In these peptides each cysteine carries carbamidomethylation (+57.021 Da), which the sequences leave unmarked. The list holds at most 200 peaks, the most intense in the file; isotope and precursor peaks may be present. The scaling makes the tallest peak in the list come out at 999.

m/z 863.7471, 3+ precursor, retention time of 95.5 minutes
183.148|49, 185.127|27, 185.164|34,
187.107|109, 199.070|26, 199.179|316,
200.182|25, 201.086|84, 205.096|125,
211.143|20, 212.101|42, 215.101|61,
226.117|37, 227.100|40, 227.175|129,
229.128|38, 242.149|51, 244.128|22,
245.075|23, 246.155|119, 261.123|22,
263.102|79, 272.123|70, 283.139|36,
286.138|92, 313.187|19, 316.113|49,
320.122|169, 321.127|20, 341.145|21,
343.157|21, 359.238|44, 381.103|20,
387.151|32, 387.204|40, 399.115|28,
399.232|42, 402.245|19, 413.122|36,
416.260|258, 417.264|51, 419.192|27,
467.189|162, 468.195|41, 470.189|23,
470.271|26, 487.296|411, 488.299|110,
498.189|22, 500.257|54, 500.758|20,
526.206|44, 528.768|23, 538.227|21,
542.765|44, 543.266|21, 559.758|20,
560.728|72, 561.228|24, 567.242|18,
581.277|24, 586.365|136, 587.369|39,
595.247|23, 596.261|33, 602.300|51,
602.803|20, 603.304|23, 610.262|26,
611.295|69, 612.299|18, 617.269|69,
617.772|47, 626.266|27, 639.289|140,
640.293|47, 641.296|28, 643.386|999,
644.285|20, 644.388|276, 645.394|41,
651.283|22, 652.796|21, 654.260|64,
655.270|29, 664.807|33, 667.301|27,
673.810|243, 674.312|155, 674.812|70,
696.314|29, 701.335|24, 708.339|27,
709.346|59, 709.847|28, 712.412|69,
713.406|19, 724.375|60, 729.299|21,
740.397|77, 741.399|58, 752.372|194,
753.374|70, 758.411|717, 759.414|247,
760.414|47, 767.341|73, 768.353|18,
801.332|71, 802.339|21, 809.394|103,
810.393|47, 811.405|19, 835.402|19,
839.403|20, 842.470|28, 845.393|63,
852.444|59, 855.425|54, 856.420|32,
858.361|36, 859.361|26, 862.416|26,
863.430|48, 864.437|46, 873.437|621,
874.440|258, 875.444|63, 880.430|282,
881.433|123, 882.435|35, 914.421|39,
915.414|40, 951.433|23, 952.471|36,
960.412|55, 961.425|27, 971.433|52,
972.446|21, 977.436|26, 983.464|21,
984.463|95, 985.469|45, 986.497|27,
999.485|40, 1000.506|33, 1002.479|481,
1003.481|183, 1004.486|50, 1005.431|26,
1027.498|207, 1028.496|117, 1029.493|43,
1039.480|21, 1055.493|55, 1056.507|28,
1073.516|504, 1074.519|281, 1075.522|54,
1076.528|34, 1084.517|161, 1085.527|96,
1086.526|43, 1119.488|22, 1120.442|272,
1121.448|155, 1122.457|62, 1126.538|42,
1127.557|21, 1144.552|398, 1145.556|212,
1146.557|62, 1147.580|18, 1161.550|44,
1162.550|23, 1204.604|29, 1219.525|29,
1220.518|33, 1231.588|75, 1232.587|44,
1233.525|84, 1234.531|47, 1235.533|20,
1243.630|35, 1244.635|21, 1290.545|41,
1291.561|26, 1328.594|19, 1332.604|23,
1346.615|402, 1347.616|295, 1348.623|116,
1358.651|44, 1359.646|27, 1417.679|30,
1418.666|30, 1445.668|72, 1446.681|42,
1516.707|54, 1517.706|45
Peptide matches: {"LLCDHLGAFGFDVAAEDN(deam)GVAGLAR": "99%"}
PTMs: deamidation on N18 | Chemical formula: C113H173N31O37S | Mass error: -5.2 ppm | Bond coverage: 21 of 24 | Protein match: Response regulatory domain-containing protein (NITMOv2_4041, A0A0K2GHK2) | Protein's organism: Nitrospira moscoviensis | Precursor neutral mass: 2588.219 Da
Annotation: y2 = 246.16 | y3 = 359.24 | y4 = 416.26 | y5 = 487.30 | y6 = 586.37 | y7 = 643.39 | y8 = 758.41 | y9 = 873.44 | y10 = 1002.48 | y11 = 1073.52 | y12 = 1144.55 | y13 = 1243.63 | y14 = 1358.65 | b2 = 227.18 | b3 = 387.20 | b5 = 639.29 | b6 = 752.37 | b7 = 809.39 | b8 = 880.43 | b9 = 1027.50 | b10 = 1084.52 | b10^2+ = 542.77 | b11 = 1231.59 | b12 = 1346.62 | b12^2+ = 673.81 | b14 = 1516.71 | y2-NH3 = 229.13 | y4-NH3 = 399.23 | y5-NH3 = 470.27 | y9-H2O = 855.43 | y10-H2O = 984.46 | y12-H2O = 1126.54 | b12-H2O = 1328.59 | b12-H2O^2+ = 664.81 | a2 = 199.18 | a5 = 611.30 | a6 = 724.38 | int(LA) = 185.13 | int(DV-CO) = 187.11 | int(AE) = 201.09 | int(FG) = 205.10 | int(DV) = 215.10 | int(LGA) = 242.15 | int(ED) = 245.08 | int(FD) = 263.10 | int(AAE) = 272.12 | int(DVA) = 286.14 | int(AGLA) = 313.19 | int(AED) = 316.11 | int(GFD) = 320.12 | int(N(deam)GVA) = 343.16 | int(AAED) = 387.15 | int(CDH) = 413.12 | int(GFDV) = 419.19 | int(FGFD) = 467.19 | int(LCDH) = 526.21 | a2 iso1 = 200.18 | int(GFD) iso1 = 321.13 | y4 iso1 = 417.26 | int(FGFD) iso1 = 468.20 | y5 iso1 = 488.30 | b10^2+ iso1 = 543.27 | y6 iso1 = 587.37 | a5 iso1 = 612.30 | b5 iso1 = 640.29 | b5 iso2 = 641.30 | y7 iso1 = 644.39 | y7 iso2 = 645.39 | b12^2+ iso1 = 674.31 | b12^2+ iso2 = 674.81 | b6 iso1 = 753.37 | y8 iso1 = 759.41 | y8 iso2 = 760.41 | b7 iso1 = 810.39 | y9 iso1 = 874.44 | y9 iso2 = 875.44 | b8 iso1 = 881.43 | b8 iso2 = 882.44 | y10-H2O iso1 = 985.47 | y10 iso1 = 1003.48 | y10 iso2 = 1004.49 | b9 iso1 = 1028.50 | b9 iso2 = 1029.49 | y11 iso1 = 1074.52 | y11 iso2 = 1075.52 | y11 iso3 = 1076.53 | b10 iso1 = 1085.53 | b10 iso2 = 1086.53 | y12 iso1 = 1145.56 | y12 iso2 = 1146.56 | b11 iso1 = 1232.59 | y13 iso1 = 1244.64 | b12 iso1 = 1347.62 | b12 iso2 = 1348.62 | y14 iso1 = 1359.65 | b14 iso1 = 1517.71

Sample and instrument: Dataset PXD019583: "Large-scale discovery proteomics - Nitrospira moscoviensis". The sample is from Nitrospira moscoviensis. Digestion was done with trypsin. The measurements were made on Q Exactive.